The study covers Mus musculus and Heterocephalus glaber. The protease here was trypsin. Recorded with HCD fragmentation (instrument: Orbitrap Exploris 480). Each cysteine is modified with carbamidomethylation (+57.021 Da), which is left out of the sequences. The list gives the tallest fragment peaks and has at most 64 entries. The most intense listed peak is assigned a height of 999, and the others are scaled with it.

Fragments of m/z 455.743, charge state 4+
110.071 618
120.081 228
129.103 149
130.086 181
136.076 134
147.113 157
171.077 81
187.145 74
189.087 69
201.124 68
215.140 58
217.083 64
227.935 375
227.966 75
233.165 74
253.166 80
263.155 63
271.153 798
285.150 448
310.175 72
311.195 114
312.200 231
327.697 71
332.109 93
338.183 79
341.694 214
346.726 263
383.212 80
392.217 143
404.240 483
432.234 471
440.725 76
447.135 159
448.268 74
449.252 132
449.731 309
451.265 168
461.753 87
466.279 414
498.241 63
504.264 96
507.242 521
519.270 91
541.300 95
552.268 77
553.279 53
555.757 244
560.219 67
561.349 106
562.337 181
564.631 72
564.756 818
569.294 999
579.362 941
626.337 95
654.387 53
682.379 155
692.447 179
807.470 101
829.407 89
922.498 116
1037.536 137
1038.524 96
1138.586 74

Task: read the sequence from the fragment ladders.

The 4+ precursor ion, m/z 455.743, has neutral mass 1818.943 Da.

y series, reading in from the C-terminus, initial value water plus a proton (19.018):
y1 147.113: +128.095 = K
y2 310.175: +163.062 = Y
y3 466.279: +156.104 = R
y4 579.362: +113.083 = L/I
y5 692.447: +113.085 = L/I
y6 807.470: +115.023 = D
y7 922.498: +115.028 = D
y8 1037.536: +115.038 = D
y9 1138.586: +101.050 = T
What is left from the last y ion to MH+: 681.36 = residues left unassigned

Reading the b ions from the N-terminus, with a proton (1.007) as the start:
b 432.234: +431.227 = residues left unassigned
b 569.294: +137.060 = H
b 682.379: +113.085 = L/I

These steps get as far as <gap 431.227>HLTDDDLLRYK, leaving the gaps open. I and L are not distinguished.

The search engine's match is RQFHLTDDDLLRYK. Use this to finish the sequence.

- RQF: calculated 431.228, observed 431.227
Whole peptide: calculated 1818.938 Da, measured 1818.943.

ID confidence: 0.99
Matched peaks: [(569.294, "b4"), (579.362, "y4"), (564.756, "b9 2+"), (110.071, "imm. H"), (507.242, "b8 2+"), (404.240, "y6 2+"), (432.234, "b3"), (285.150, "b4 2+"), (466.279, "y3"), (449.731, "b7 2+"), (346.726, "y5 2+"), (555.757, "b9-H2O 2+"), (120.081, "imm. F"), (341.694, "b5 2+"), (562.337, "y4-NH3"), (130.086, "y1-NH3"), (692.447, "y5"), (447.135, "int. TDDD"), (147.113, "y1"), (682.379, "b5"), (129.103, "y1-H2O"), (392.217, "b6 2+"), (1037.536, "y8"), (136.076, "imm. Y"), (449.252, "y3-NH3"), (922.498, "y7"), (561.349, "y4-H2O"), (807.470, "y6"), (504.264, "b12 3+"), (626.337, "y10 2+"), (541.300, "a4"), (332.109, "int. TDD"), (519.270, "y8 2+"), (461.753, "y7 2+"), (383.212, "b6-H2O 2+"), (552.268, "b4-NH3"), (440.725, "b7-H2O 2+"), (1138.586, "y9"), (448.268, "y3-H2O"), (187.145, "int. LT-CO"), (310.175, "y2"), (189.087, "int. TD-CO"), (217.083, "int. TD"), (498.241, "b8-H2O 2+"), (215.140, "int. LT"), (654.387, "a5")]